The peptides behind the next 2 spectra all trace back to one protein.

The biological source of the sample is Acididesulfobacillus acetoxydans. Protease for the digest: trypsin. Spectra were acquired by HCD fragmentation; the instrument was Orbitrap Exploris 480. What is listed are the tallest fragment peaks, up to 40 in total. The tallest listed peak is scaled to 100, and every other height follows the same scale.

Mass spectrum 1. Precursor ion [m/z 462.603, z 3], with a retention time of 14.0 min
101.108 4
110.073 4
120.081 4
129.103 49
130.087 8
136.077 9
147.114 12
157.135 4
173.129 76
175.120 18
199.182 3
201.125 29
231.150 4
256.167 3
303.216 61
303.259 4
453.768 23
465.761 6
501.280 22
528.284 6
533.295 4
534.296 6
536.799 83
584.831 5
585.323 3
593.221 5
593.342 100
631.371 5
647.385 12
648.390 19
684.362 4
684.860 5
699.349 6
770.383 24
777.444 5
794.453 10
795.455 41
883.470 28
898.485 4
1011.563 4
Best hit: SLIAAINERDKR
Confidence: near certain
Fragment matches:
593.342 y10^2
536.799 y9^2
173.129 a2
303.216 y2
201.125 b2
501.280 y8^2
175.120 y1
528.284 y9-NH3^2
465.761 y7^2
584.831 y10-NH3^2
101.108 immonium K
533.295 b10-H2O^2
256.167 int IAA

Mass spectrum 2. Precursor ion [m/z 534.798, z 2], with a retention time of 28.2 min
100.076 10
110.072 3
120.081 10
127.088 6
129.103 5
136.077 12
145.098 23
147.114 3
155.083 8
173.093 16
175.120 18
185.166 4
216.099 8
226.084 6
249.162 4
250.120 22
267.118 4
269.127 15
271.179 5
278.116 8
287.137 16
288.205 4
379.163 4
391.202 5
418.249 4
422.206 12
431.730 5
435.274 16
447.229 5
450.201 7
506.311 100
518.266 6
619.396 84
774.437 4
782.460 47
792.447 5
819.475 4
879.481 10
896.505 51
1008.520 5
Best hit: ATNYIAFIR
Confidence: near certain
Fragment matches:
506.311 y4
619.396 y5
896.505 y7
782.460 y6
145.098 a2
250.120 int NY-CO
175.120 y1
287.137 b3
435.274 y3
173.093 b2
269.127 b3-H2O
422.206 a4
136.077 immonium Y
879.481 y7-NH3
120.081 immonium F
155.083 b2-H2O
278.116 int NY
216.099 int TN
450.201 b4
271.179 y2-NH3
391.202 int NYI
379.163 int TNY
418.249 y3-NH3
288.205 y2

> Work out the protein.
CoA-substrate-specific enzyme activase domain protein (DEACI_2070, A0A8S0WNM3).

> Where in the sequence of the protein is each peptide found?
SLIAAINERDKR (972-983), ATNYIAFIR (1093-1101).

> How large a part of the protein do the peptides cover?
A total of 21 of 1419 residues (1%).